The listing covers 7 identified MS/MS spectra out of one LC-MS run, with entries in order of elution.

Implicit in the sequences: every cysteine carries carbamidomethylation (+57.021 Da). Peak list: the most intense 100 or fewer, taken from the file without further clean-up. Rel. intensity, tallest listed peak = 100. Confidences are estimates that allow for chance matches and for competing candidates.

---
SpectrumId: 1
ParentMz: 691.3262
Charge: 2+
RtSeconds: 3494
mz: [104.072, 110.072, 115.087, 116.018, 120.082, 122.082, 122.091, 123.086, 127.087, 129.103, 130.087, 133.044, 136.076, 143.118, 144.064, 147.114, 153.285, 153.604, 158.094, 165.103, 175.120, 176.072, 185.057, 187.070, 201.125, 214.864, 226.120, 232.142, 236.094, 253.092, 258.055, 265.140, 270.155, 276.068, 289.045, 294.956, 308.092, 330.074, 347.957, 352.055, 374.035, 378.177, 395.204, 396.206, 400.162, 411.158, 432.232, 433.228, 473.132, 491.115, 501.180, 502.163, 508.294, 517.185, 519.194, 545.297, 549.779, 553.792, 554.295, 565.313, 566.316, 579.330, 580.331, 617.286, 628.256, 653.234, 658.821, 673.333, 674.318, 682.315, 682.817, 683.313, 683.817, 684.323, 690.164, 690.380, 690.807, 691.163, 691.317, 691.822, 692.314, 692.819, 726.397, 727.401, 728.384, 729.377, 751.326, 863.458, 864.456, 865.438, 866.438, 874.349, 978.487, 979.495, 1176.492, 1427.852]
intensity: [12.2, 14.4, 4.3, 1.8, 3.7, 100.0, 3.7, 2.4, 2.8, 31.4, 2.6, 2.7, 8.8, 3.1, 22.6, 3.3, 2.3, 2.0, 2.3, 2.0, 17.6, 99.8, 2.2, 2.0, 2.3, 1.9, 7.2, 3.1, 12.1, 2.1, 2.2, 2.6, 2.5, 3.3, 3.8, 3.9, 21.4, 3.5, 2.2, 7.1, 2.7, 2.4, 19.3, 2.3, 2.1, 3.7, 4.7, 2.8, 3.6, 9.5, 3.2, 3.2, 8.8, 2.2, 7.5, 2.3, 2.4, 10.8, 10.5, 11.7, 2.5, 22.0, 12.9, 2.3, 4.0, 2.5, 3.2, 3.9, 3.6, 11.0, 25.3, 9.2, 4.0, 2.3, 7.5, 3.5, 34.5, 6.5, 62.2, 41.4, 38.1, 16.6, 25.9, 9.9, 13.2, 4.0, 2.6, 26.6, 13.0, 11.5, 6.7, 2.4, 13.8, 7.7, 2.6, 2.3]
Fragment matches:
y7	863.458
y6	726.397
prec-NH3++	682.817
y5	579.330
y3	395.204
y1	175.120
imm(H)	110.072
y8	978.487
y7 isotope	864.456
y5 isotope	580.331
prec-H2O++	682.315
y9++	553.792
y9++ isotope	554.295
y6 isotope	727.401
prec-NH3++ isotope	683.313
y4	508.294
imm(Y)	136.076
y8 isotope	979.495
b4	519.194
y7++	432.232
prec-NH3++ 2nd isotope	683.817
imm(F)	120.082
b2	276.068
b4-NH3	502.163
b4-H2O	501.180
y2	232.142
a1	133.044
b7	874.349
y3-NH3	378.177
y1-NH3	158.094
y3 isotope	396.206
prec-NH3++ 3rd isotope	684.323
b2-H2O	258.055
internal DHF	400.162
Possible peptides:
1. CDKDHFAIYGR (0.99)

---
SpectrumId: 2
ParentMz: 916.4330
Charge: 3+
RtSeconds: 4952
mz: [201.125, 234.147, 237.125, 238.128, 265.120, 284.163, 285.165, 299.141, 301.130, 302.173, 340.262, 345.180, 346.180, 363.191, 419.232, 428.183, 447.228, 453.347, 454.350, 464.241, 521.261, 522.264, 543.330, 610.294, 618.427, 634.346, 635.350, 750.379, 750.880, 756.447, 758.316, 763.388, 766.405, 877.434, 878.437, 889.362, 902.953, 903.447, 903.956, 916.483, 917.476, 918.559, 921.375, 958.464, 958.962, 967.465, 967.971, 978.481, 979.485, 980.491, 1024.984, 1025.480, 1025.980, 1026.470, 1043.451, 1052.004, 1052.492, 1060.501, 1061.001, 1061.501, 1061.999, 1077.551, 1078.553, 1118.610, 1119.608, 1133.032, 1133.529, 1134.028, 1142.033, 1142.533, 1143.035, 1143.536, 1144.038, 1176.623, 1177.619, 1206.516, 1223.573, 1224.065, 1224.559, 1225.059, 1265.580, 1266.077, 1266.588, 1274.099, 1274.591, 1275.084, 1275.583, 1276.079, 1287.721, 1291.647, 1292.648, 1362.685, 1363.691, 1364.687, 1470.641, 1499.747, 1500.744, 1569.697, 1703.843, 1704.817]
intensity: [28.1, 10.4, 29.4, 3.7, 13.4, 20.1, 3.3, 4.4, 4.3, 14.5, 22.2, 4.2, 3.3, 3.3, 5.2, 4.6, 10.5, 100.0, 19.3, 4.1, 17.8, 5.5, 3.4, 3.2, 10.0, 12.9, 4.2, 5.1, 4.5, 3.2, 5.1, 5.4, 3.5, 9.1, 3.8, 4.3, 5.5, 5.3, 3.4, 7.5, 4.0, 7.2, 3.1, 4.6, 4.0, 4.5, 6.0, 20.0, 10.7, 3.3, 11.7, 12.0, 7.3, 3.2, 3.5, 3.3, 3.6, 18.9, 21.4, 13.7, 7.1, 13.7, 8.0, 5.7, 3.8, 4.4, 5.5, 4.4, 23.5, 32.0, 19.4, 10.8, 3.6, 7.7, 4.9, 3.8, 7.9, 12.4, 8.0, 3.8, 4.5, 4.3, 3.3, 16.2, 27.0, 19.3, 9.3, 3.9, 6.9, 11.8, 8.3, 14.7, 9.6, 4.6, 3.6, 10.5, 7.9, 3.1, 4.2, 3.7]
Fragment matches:
y21++ isotope	1142.533
internal TY-CO	237.125
b2	201.125
y23++ isotope	1274.591
y21++	1142.033
y20++ isotope	1061.001
b3-H2O	284.163
y9	978.481
y21++ 2nd isotope	1143.035
y23++ 2nd isotope	1275.084
y20++	1060.501
y5	521.261
y23++	1274.099
y13	1362.685
b3	302.173
y20++ 2nd isotope	1061.501
y10	1077.551
internal TY	265.120
y6	634.346
y22++ isotope	1224.065
y19++ isotope	1025.480
y12	1291.647
y19++	1024.984
y21++ 3rd isotope	1143.536
y9 isotope	979.485
b4-H2O	447.228
y14	1499.747
y2	234.147
y13 isotope	1363.691
y23++ 3rd isotope	1275.583
y8	877.434
y12 isotope	1292.648
y10 isotope	1078.553
y22++ 2nd isotope	1224.559
y22++	1223.573
y14 isotope	1500.744
y11	1176.623
y19++ 2nd isotope	1025.980
y20++ 3rd isotope	1061.999
y18++ isotope	967.971
y5 isotope	522.264
y17++	902.953
y21-H2O++ isotope	1133.529
y7	763.388
y17++ isotope	903.447
y14++	750.379
y11 isotope	1177.619
internal TYY	428.183
y18-H2O++	958.464
y13 2nd isotope	1364.687
y14++ isotope	750.880
y23-NH3++	1265.580
y18++	967.465
y21-H2O++	1133.032
y21-H2O++ 2nd isotope	1134.028
y23-NH3++ isotope	1266.077
y16	1703.843
y3-H2O	345.180
y6 isotope	635.350
y4	464.241
y18-H2O++ isotope	958.962
y22++ 3rd isotope	1225.059
y8 isotope	878.437
internal TY-CO isotope	238.128
y17++ 2nd isotope	903.956
y3	363.191
y23-NH3++ 2nd isotope	1266.588
b3-H2O isotope	285.165
y9 2nd isotope	980.491
b5-H2O	610.294
Possible peptides:
1. TVTYYADETGFHADVVTNELGTESK (0.99)

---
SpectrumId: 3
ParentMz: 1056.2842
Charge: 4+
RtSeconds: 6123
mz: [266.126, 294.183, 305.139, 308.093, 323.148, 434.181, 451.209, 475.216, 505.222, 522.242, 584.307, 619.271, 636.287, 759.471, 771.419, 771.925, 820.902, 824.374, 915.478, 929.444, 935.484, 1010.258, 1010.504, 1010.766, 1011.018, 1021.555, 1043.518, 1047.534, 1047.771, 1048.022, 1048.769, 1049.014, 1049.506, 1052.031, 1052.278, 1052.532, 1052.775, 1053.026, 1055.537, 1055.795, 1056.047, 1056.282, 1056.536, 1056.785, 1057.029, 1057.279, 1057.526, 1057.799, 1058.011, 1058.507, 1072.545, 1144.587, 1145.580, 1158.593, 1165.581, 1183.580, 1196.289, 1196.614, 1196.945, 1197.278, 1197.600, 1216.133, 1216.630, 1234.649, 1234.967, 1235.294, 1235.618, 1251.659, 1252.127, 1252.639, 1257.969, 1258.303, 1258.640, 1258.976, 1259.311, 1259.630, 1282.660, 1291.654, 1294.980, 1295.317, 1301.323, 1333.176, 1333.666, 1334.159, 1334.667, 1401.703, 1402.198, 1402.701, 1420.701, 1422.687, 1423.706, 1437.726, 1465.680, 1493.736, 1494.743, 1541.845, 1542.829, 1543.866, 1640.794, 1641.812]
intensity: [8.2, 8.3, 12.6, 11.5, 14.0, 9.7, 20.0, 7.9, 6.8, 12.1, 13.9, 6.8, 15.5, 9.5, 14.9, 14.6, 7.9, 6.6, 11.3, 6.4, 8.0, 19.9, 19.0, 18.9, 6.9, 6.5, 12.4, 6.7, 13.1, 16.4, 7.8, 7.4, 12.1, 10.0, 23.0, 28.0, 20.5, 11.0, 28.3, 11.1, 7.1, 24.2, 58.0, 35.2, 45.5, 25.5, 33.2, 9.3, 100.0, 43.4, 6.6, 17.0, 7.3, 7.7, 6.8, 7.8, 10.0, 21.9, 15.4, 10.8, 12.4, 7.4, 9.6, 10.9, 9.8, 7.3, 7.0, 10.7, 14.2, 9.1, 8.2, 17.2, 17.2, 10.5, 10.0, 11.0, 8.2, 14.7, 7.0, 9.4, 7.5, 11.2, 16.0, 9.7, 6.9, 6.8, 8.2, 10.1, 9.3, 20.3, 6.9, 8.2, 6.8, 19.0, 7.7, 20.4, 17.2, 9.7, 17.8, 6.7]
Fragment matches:
prec++++ isotope	1056.536
prec++++ 3rd isotope	1057.029
prec++++ 2nd isotope	1056.785
prec-NH3++++ 2nd isotope	1052.532
prec++++	1056.282
prec-NH3++++ isotope	1052.278
y32+++ isotope	1196.614
prec-NH3++++ 3rd isotope	1052.775
y14	1541.845
b4	451.209
y27++	1493.736
y34+++ 2nd isotope	1258.640
y34+++ isotope	1258.303
b6	636.287
y32+++ 2nd isotope	1196.945
y14++	771.419
y14++ isotope	771.925
b3	323.148
b3-H2O	305.139
b5	522.242
y24++	1333.176
y32+++ 3rd isotope	1197.278
y23++	1251.659
y34+++ 3rd isotope	1258.976
y25++ 2nd isotope	1402.701
prec-NH3++++	1052.031
y32+++	1196.289
b4-NH3	434.181
y22++ isotope	1216.630
y7	759.471
b13	1420.701
y25++ isotope	1402.198
y34+++	1257.969
y10	1158.593
y22++	1216.133
b6-NH3	619.271
y25++	1401.703
y21++	1165.581
b9++	505.222
y9	1021.555
Possible peptides:
1. ANHQANPEFLNLAHYATSTWSAQQPGKTHFDTVAEVLK (0.90)

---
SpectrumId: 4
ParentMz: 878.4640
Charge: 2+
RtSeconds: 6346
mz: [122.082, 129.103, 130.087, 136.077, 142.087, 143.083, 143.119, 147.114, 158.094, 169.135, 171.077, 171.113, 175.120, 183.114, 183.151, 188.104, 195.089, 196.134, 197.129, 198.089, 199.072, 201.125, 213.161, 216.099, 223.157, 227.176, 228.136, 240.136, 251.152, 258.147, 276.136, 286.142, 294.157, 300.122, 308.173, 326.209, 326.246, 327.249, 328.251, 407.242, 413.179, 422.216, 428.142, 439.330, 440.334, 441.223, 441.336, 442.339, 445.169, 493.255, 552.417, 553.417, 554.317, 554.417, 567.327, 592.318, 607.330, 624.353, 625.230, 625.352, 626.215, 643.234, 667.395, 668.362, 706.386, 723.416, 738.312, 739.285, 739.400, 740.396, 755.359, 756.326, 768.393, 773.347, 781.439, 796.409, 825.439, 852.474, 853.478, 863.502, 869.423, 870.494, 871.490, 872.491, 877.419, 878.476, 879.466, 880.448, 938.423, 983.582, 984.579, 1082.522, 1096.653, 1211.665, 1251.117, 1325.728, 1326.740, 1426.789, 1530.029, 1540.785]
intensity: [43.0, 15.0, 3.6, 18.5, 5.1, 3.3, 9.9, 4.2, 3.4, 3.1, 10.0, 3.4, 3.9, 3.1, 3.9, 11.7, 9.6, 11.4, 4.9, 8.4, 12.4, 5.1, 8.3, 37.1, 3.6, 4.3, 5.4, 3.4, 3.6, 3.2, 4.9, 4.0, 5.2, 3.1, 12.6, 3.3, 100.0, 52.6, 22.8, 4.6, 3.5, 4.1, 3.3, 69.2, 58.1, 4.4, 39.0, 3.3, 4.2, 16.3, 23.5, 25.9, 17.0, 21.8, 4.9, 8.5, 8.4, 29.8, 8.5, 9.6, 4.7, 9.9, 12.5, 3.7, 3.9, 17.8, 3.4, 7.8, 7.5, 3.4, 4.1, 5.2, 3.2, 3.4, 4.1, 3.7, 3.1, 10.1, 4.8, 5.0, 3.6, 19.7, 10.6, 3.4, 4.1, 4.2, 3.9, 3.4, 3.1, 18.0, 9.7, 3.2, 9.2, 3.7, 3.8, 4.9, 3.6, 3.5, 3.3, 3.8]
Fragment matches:
b2	216.099
y6	624.353
y8	870.494
y9	983.582
y7	723.416
internal GHI	308.173
b2-NH3	199.072
a2	188.104
y8 isotope	871.490
b6-NH3	643.234
y9 isotope	984.579
y6 isotope	625.352
y10	1096.653
y6-NH3	607.330
b2-H2O	198.089
internal VGH	294.157
b7-NH3	756.326
y12	1325.728
y5	567.327
internal VGHI	407.242
internal NTND	445.169
internal GHIN	422.216
y7-NH3	706.386
y14	1540.785
y11	1211.665
y12 isotope	1326.740
y13	1426.789
b4-H2O	413.179
y8 2nd isotope	872.491
b7	773.347
b14-H2O++	768.393
Possible peptides:
1. NTNTNDILFVGHINAL (0.99)

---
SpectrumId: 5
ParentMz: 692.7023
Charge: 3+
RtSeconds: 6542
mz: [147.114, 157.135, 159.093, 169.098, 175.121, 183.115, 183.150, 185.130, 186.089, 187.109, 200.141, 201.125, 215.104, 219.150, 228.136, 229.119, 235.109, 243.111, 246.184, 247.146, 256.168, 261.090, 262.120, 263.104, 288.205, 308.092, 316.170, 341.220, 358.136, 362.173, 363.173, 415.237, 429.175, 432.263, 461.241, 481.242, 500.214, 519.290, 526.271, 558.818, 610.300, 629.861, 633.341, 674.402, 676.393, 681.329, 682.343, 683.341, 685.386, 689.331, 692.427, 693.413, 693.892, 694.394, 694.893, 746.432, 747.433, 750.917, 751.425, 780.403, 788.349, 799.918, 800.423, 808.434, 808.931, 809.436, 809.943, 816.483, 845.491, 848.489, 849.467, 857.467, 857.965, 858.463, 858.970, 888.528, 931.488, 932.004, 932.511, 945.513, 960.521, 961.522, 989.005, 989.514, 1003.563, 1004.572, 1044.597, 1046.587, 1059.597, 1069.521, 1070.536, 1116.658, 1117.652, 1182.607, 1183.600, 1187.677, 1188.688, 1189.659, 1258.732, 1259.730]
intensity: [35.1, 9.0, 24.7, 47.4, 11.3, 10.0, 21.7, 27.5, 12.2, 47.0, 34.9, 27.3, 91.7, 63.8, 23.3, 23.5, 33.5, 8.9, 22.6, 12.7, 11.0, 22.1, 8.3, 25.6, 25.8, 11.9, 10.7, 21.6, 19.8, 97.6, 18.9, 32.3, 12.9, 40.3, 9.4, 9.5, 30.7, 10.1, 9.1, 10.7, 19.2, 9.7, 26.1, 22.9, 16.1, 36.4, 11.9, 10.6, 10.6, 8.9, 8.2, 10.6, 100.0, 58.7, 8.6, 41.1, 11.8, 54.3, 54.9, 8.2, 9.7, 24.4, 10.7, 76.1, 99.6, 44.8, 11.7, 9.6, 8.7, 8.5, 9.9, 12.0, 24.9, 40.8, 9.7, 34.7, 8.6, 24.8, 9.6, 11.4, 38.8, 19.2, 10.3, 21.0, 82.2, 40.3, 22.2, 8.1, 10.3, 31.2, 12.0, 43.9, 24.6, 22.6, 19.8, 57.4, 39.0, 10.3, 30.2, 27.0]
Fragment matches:
y15++ isotope	808.931
b3	362.173
b2	215.104
y8	1003.563
y15++	808.434
internal FV-CO	219.150
y10	1187.677
y14++ isotope	751.425
y14++	750.917
a2	187.109
y15++ 2nd isotope	809.436
y9	1116.658
y16++ isotope	858.463
y3	432.263
y8 isotope	1004.572
y10 isotope	1188.688
y1	147.114
internal IN-CO	200.141
y7	888.528
internal DF-CO	235.109
y3-NH3	415.237
y11	1258.732
internal AI	185.130
internal ID-CO	201.125
y11 isotope	1259.730
internal DF	263.104
y16++	857.965
imm(W)	159.093
y9 isotope	1117.652
y15-NH3++	799.918
internal ID	229.119
internal IN	228.136
y5	674.402
y2	246.184
y18++ isotope	989.514
internal DGGQ	358.136
b3 isotope	363.173
internal FV	247.146
internal GQ	186.089
y15++ 3rd isotope	809.943
internal AAI	256.168
y15-NH3++ isotope	800.423
y9++	558.818
y12-NH3++	685.386
y18++	989.005
y16-NH3++	849.467
y11++	629.861
y16++ 2nd isotope	858.970
b4	461.241
internal AI-CO	157.135
internal GGQ	243.111
y17++	931.488
Possible peptides:
1. VDFVDGGQAAIDTINKWVK (0.99)

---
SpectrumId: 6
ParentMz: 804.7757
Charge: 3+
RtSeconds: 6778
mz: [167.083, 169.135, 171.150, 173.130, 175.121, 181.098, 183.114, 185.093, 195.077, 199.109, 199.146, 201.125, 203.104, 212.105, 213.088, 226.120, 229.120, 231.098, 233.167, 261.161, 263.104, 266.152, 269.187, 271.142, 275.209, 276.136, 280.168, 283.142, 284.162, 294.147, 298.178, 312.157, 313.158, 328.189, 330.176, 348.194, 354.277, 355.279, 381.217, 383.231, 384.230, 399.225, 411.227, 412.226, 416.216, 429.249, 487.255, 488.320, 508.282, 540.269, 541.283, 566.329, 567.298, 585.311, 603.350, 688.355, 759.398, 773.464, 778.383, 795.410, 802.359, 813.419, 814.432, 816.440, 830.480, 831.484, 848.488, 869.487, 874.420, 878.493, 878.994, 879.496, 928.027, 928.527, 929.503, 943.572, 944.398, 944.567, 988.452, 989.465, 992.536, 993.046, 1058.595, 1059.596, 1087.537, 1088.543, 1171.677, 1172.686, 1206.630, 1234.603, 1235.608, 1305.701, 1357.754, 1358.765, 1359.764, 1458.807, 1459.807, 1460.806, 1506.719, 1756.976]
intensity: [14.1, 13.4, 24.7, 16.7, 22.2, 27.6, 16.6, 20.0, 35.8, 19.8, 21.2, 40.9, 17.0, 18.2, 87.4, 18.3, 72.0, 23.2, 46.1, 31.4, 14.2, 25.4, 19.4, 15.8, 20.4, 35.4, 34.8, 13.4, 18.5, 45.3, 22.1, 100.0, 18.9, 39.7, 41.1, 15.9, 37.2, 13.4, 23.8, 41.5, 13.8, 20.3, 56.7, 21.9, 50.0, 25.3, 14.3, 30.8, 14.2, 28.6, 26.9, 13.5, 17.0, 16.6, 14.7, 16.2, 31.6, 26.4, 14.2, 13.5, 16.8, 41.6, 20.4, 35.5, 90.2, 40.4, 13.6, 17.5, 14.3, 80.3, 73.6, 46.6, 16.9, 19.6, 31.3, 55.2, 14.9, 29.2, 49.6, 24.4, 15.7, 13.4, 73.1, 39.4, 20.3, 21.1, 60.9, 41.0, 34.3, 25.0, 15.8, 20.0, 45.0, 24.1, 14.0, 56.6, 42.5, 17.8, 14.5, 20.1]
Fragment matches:
b3-H2O	312.157
y8	830.480
b2-H2O	213.088
y16++	878.493
y16++ isotope	878.994
y10	1058.595
y11	1171.677
b4-H2O	411.227
y13	1458.807
y9	943.572
y16++ 2nd isotope	879.496
y12	1357.754
y13 isotope	1459.807
y11 isotope	1172.686
y8 isotope	831.484
internal VVE	328.189
y10 isotope	1059.596
internal VPT-H2O	280.168
y4	488.320
b5-H2O	540.269
y7	773.464
y12 isotope	1358.765
b2	231.098
internal VPT	298.178
b4-H2O isotope	412.226
y2	275.209
internal PTVT	399.225
y17++ isotope	928.527
b3-H2O isotope	313.158
y13 2nd isotope	1460.806
y16-H2O++	869.487
a2	203.104
y17++	928.027
internal PTVTW	585.311
y18++	992.536
y5	603.350
y12 2nd isotope	1359.764
y18++ isotope	993.046
Possible peptides:
1. ETVVEVPTVTWLDIGGLDNVKK (0.99)

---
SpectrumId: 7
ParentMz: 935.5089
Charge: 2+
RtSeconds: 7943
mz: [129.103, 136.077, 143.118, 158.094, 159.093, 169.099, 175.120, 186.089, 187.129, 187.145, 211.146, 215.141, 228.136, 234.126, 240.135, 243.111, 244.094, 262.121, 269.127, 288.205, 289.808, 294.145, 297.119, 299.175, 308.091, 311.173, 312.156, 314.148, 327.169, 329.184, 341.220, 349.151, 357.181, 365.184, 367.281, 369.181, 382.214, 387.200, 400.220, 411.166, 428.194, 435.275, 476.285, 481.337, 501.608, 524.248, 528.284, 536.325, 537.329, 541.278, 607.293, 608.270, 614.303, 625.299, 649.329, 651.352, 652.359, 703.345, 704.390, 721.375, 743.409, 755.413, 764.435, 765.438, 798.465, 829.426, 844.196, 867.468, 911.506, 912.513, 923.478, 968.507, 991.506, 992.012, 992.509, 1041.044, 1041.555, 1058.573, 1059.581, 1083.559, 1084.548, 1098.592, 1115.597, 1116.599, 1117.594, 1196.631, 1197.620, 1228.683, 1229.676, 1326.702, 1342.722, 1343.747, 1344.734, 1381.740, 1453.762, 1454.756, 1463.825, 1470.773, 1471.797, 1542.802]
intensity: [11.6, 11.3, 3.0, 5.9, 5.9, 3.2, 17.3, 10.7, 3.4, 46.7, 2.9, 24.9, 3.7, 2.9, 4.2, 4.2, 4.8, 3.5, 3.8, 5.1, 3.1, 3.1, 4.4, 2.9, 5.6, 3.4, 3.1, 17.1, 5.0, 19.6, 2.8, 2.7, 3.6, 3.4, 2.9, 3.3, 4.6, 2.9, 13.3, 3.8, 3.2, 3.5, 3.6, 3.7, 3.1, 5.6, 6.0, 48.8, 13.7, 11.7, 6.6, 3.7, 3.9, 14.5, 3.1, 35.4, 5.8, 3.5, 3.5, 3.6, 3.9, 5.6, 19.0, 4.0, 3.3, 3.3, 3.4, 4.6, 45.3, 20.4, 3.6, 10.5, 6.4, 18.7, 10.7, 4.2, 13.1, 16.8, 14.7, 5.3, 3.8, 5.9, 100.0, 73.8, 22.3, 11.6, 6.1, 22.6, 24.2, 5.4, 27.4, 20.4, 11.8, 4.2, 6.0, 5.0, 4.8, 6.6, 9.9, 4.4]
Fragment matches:
y9	1115.597
y9 isotope	1116.599
y4	536.325
a2	187.145
y7	911.506
y5	651.352
y11	1342.722
b2	215.141
y10 isotope	1229.676
y10	1228.683
y9 2nd isotope	1117.594
y7 isotope	912.513
b3	329.184
y6	764.435
y1	175.120
internal NAQ	314.148
y8	1058.573
y8 isotope	1059.581
b6-NH3	625.299
y4 isotope	537.329
b4	400.220
y8-NH3	1041.555
internal NA	186.089
y12	1470.773
b5	528.284
y12-NH3	1453.762
y1-NH3	158.094
y5 isotope	652.359
b7	755.413
y2	288.205
y12-NH3 isotope	1454.756
b4-H2O	382.214
internal QN	243.111
y6 isotope	765.438
internal IN	228.136
y3	435.275
b3-H2O	311.173
internal NAQN	428.194
b3-NH3	312.156
internal INA	299.175
Possible peptides:
1. TINAQNLGFFIDTFIR (0.90)

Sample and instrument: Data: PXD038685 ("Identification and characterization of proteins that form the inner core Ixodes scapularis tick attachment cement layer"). Species in the dataset: Ixodes scapularis and Oryctolagus cuniculus. Sample conditions: extract: urea protein extract, trypsin digest. Enzyme: trypsin. Tandem mass spectra were obtained on Q Exactive HF.